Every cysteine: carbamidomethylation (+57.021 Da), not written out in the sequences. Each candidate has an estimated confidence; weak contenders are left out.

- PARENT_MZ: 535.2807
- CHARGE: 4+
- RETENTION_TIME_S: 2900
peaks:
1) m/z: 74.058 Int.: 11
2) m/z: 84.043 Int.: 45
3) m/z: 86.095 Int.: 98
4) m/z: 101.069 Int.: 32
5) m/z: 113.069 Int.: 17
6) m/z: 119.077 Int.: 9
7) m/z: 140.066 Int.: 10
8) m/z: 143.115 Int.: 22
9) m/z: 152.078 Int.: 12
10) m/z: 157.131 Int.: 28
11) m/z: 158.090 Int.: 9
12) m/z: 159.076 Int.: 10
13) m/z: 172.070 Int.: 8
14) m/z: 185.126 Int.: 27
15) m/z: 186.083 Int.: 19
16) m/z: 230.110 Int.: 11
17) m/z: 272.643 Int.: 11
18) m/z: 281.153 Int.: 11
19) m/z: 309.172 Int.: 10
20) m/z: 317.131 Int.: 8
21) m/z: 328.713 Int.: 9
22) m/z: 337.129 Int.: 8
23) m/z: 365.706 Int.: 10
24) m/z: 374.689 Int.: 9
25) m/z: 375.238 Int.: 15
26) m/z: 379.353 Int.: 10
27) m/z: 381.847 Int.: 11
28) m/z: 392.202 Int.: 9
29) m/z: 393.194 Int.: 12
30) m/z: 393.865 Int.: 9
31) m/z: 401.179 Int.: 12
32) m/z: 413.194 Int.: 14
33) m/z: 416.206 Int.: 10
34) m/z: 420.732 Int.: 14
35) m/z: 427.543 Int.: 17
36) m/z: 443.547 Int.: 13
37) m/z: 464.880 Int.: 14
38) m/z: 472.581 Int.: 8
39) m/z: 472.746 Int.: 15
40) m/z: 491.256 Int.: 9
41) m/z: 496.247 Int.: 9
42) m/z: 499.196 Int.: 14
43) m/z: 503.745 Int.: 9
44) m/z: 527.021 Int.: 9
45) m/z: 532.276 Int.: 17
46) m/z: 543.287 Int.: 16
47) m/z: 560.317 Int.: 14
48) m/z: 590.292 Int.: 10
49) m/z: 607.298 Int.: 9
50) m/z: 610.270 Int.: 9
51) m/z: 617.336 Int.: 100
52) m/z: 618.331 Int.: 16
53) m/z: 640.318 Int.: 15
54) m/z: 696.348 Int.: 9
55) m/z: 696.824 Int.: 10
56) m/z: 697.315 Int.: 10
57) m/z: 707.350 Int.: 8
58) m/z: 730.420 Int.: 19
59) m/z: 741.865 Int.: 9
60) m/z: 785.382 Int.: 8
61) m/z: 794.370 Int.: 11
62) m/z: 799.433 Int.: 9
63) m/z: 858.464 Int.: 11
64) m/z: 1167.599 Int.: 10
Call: ANAEHALSTLNGTQLGGQSIR (prob. 90%)
Error: +2.8 ppm | Bonds covered: 8 of 20 | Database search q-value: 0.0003 | Protein match: Polyadenylate-binding protein RBP45 (L484_017833, W9QQ20) | Precursor neutral mass: 2137.094 Da | Order taken from the database: A1-L7, T9-G12, G17-Q18, S19-R21
Ions assigned:
y3	375.238
y5	560.317
y6	617.336
y6^2+	309.172
y7	730.420
y8	858.464
b7	707.350
b8	794.370
b12^2+	590.292
y5-NH3	543.287
y8-H2O^2+	420.732
y16-H2O^2+	799.433
b10-NH3^2+	496.247
a2	158.090
internal-NGTQ	401.179
E-H2O immonium	84.043
L/I immonium	86.095

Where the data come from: Derived from Morus alba. Conditions of this sample: material: suspension culture cells; extract: total protein, phenol extraction, tryptic digest. The proteins had been digested by trypsin. Data were collected with CID fragmentation on 6550 iFunnel Q-TOF LC/MS.